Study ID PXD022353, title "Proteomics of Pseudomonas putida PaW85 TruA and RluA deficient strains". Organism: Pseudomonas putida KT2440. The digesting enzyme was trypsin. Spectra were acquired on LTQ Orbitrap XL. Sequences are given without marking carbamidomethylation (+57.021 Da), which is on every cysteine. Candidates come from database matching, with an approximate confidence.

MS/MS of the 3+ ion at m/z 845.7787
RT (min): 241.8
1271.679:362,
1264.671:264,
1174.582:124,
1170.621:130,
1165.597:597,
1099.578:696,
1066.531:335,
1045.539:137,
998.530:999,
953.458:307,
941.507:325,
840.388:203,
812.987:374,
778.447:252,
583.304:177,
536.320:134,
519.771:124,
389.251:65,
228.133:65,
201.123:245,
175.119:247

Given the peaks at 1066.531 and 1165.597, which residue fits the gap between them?
Spacing 99.066 -> valine (V), residue mass 99.068.

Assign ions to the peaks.
175.119 (y1 +R), 389.251 (y3 +TL), 536.320 (y4 +F), 778.447 (y6 +EI), 941.507 (y7 +Y), 998.530 (y8 +G), 1099.578 (y9 +T), 1170.621 (y10 +A), 201.123 (b2 +LS), 1066.531 (b9), 1165.597 (b10 +V), 583.304 (b10^2+), 1264.671 (b11 +V)

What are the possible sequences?
- LSAQWEHTLVVTATGYEIFTLR, probability 0.99

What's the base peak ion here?
At m/z 998.530: y8, corresponding to the last 8 residues (GYEIFTLR), charge 1+.

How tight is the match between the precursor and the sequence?
The calculated m/z is 845.7796, so the error is -1.0 ppm.

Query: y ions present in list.
y1, y3, y4, y6, y7, y8, y9 and y10.

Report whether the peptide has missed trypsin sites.
None.